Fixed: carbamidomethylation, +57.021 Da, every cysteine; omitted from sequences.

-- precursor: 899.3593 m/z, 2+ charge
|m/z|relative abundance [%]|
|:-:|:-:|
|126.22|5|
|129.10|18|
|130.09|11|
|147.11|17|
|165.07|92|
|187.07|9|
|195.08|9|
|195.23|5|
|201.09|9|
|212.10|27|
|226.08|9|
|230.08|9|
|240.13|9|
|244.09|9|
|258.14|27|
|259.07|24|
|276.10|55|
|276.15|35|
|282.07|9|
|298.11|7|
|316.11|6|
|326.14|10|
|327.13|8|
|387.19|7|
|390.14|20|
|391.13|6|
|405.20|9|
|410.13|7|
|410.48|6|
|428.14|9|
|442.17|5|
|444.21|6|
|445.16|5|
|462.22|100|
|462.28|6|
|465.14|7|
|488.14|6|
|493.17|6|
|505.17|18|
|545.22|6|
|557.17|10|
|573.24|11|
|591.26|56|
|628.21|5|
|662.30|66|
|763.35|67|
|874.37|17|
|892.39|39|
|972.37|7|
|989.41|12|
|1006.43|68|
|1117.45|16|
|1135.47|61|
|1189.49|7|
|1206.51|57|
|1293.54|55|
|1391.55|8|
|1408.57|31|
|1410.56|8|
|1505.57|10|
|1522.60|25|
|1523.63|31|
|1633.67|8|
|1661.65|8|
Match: M[+15.9949]QNN[+0.9840]SAENETAEGEEK (confidence 99%)
PTMs: oxidation on M1 and deamidation on N4; Chemical formula: C68H108N20O35S; Monoisotopic mass: 1796.7007 Da; Intensity explained: 78%
Marked peaks:
* 462.22 = y4+
* 1006.43 = y9+
* 763.35 = y7+
* 662.30 = y6+
* 1135.47 = y10+
* 1206.51 = y11+
* 591.26 = y5+
* 1293.54 = y12+
* 276.10 = b2+
* 892.39 = y8+
* 276.15 = y2+
* 1408.57 = y13+
* 258.14 = y2-H2O+
* 212.10 = b2-CH4SO+
* 1522.60 = y14+
* 259.07 = b2-NH3+
* 390.14 = b3+
* 505.17 = b4+
* 129.10 = y1-H2O+
* 874.37 = y8-H2O+
* 147.11 = y1+
* 1117.45 = y10-H2O+
* 989.41 = y9-NH3+
* 573.24 = y5-H2O+
* 130.09 = y1-NH3+
* 1505.57 = y14-NH3+
* 326.14 = b3-CH4SO+
* 405.20 = y3+
* 230.08 = internal NN[+0.9840]
* 244.09 = internal EN
* 226.08 = internal EN-H2O
* 201.09 = internal AE
* 187.07 = internal EG
* 387.19 = y3-H2O+
* 1189.49 = y11-NH3+
* 444.21 = y4-H2O+
* 488.14 = b4-NH3+
* 316.11 = internal EGE

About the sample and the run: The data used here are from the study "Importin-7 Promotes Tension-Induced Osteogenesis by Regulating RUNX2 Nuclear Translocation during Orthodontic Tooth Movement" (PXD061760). Sample species: Rattus norvegicus. Sample conditions: material: bone marrow mesenchymal stem cells (lysate); pull-down: IgG control; extract: immunoprecipitate. Protein digestion was performed with trypsin. Run on Q Exactive. Multiply charged fragments may be listed at their singly charged m/z, since the data were charge-deconvoluted.